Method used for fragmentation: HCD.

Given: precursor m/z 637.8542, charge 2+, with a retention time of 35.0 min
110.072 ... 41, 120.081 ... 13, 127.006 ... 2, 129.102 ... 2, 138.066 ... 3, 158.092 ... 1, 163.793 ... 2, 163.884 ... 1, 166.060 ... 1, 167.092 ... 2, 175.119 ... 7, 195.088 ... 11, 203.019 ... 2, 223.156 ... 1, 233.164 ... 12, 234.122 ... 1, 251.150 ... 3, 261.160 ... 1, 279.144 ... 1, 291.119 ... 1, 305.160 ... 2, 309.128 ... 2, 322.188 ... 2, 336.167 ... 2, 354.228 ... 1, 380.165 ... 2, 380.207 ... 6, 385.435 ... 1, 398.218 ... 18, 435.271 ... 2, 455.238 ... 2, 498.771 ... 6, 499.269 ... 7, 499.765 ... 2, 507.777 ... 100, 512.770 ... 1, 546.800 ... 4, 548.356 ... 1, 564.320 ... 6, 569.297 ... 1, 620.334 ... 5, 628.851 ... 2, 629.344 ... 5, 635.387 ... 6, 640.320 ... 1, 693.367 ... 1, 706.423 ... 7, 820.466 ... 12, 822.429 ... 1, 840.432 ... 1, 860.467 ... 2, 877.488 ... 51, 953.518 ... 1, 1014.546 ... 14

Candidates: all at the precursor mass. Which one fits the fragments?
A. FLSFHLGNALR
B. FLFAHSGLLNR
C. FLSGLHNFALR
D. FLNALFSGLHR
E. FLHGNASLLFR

E
Count of matched b and y ions: 5 for A, 5 for B, 5 for C, 5 for D and 17 for E.

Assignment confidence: firm, 99%
Peak identities: 507.777 (y9++), 877.488 (y8), 110.072 (immonium H), 398.218 (b3), 1014.546 (y9), 120.081 (immonium F), 233.164 (a2), 820.466 (y7), 195.088 (HG internal), 706.423 (y6), 499.269 (y9-NH3++), 175.119 (y1), 564.320 (y10++), 498.771 (y9-H2O++), 635.387 (y5), 380.207 (b3-H2O), 629.344 (precursor-NH3++), 251.150 (LH internal), 322.188 (y2), 860.467 (y8-NH3), 628.851 (precursor-H2O++), 455.238 (b4), 305.160 (y2-NH3), 435.271 (y3), 309.128 (HGN internal), 380.165 (HGNA internal), 167.092 (HG-CO internal), 261.160 (b2), 158.092 (y1-NH3), 548.356 (y4), 640.320 (b6), 840.432 (b8), 822.429 (b8-H2O), 223.156 (LH-CO internal), 953.518 (b9)